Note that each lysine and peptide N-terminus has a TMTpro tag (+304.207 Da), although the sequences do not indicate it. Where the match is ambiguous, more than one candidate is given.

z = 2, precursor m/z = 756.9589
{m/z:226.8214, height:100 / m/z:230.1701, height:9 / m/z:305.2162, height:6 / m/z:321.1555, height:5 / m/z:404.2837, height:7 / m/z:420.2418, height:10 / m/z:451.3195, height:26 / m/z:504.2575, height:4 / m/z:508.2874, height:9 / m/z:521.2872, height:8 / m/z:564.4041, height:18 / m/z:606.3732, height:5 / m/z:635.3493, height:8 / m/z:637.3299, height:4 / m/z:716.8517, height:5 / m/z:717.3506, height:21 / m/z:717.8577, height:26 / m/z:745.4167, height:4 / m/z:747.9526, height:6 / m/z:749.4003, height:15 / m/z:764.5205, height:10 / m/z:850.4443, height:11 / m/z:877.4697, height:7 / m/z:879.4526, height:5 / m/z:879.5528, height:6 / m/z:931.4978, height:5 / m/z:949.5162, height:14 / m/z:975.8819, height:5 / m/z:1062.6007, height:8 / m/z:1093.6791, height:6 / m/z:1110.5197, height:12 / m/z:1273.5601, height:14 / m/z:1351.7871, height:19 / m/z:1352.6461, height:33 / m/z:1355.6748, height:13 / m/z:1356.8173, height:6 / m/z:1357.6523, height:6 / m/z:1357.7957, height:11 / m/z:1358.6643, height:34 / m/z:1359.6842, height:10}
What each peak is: 305.2162 is tag ion, 420.2418 is b1+, 451.3195 is y1+, 521.2872 is b2+, 564.4041 is y2+, 606.3732 is a3+, 747.9526 is precursor-H2O++, 749.4003 is b4+, 764.5205 is y4+, 850.4443 is b5+, 879.5528 is y5+, 931.4978 is b6-H2O+, 949.5162 is b6+, 1062.6007 is b7+, 1093.6791 is y7+
Proposed sequence: DTIDTVLK
How sure: confident, 99%
Could also be: none close
Mods: only the fixed ones
Share of listed intensity explained: 29%
Backbone bonds with an ion: 7 of 7
Measured neutral mass: 1511.903 Da

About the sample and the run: Digestion protease: trypsin. The instrument in this experiment was Orbitrap Fusion Lumos.